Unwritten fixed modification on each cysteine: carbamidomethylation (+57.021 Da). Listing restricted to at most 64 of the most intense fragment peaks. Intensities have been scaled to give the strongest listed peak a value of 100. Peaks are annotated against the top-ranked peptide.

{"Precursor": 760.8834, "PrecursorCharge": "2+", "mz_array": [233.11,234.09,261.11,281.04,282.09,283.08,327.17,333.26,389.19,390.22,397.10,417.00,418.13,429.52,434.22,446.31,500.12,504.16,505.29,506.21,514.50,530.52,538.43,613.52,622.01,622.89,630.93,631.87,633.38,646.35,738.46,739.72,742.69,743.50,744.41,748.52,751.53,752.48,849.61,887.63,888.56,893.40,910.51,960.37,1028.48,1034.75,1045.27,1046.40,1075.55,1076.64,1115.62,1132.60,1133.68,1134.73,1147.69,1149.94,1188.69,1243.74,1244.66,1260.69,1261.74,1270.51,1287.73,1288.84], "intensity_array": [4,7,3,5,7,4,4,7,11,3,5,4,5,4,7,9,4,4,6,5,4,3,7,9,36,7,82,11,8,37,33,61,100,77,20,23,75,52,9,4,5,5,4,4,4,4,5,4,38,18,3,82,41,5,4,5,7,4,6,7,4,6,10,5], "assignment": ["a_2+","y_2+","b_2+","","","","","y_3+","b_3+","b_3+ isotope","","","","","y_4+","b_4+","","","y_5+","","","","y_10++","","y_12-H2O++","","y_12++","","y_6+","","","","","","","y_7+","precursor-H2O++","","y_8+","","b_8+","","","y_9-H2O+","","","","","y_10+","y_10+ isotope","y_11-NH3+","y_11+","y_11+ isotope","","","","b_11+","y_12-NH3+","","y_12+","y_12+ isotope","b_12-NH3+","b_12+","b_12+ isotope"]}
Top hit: FLQGPETDQATVSK - secure
Modifications: none; Formula: C66H105N17O24; Calculated mass: 1519.7518 Da; Share of listed intensity explained: 51%; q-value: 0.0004; Observed mass: 1519.752 Da; Stretches of unproven order: F1-L2, P5-E6, S13-K14

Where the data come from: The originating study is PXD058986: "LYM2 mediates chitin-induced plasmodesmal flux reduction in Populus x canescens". The sample was taken from Populus tremula x Populus alba. The sample: strain: INRA 717-1B4; material: leaf; extract: chitin bead affinity pull-down, SDS-PAGE gel slice in-gel tryptic digest. Digest: trypsin. MS used: LTQ Orbitrap Velos. The fragment scans are low resolution (about ±0.5 m/z).